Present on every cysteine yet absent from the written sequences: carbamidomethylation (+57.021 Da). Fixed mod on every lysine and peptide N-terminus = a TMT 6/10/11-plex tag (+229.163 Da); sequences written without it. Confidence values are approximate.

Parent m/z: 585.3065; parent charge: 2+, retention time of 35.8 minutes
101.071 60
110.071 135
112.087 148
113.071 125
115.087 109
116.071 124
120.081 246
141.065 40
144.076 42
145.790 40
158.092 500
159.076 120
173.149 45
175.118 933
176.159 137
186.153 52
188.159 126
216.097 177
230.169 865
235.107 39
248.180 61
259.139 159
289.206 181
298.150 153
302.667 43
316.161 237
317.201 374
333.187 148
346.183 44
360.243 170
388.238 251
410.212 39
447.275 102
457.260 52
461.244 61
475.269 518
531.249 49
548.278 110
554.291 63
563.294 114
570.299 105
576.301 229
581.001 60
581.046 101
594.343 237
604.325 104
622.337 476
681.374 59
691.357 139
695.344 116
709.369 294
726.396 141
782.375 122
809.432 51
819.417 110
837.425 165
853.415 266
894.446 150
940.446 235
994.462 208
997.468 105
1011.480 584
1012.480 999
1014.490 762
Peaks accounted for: imm Q = 101.071 | imm R-NH3 = 112.087 | imm F = 120.081 | internal AS-H2O = 141.065 | y1-NH3 = 158.092 | internal AS = 159.076 | y1 = 175.118 | internal SQ = 216.097 | cleaved tag = 230.169 | internal SF = 235.107 | y2-NH3 = 259.139 | a1 = 289.206 | y3-NH3 = 316.161 | b1 = 317.201 | y3 = 333.187 | a2 = 360.243 | b2 = 388.238 | a3 = 447.275 | b3-H2O = 457.260 | y4 = 461.244 | b3 = 475.269 | y5-NH3 = 531.249 | y5 = 548.278 | precursor-H2O(2+) = 576.301 | a4 = 594.343 | b4-H2O = 604.325 | b4 = 622.337 | a5 = 681.374 | b5-H2O = 691.357 | y6 = 695.344 | b5 = 709.369 | y7 = 782.375 | a6 = 809.432 | b6-H2O = 819.417 | b6 = 837.425 | y8 = 853.415 | b7 = 894.446
Candidate: SASFSQGTR 99%
PTMs: only the fixed ones; Calculated monoisotopic mass: 1168.6039 Da; Cleavages seen: 8 of 8; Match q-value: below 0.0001; Source protein: GRB2-associated-binding protein 2 (Gab2, Q9Z1S8); Protein positions: 209-217; Protein's organism: Mus musculus; Precursor neutral mass: 1168.598 Da; Order not shown by the fragments: none

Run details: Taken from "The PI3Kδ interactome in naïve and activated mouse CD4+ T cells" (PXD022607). Sample species: Mus musculus. Sample details: material: CD4+ T cell blasts; extract: streptavidin affinity purification; mixed: p110δ-AviTag vs control pull-down, unstimulated vs TCR-stimulated. Proteins were proteolysed with trypsin. Fragment spectra were generated by HCD and measured on Q Exactive Plus.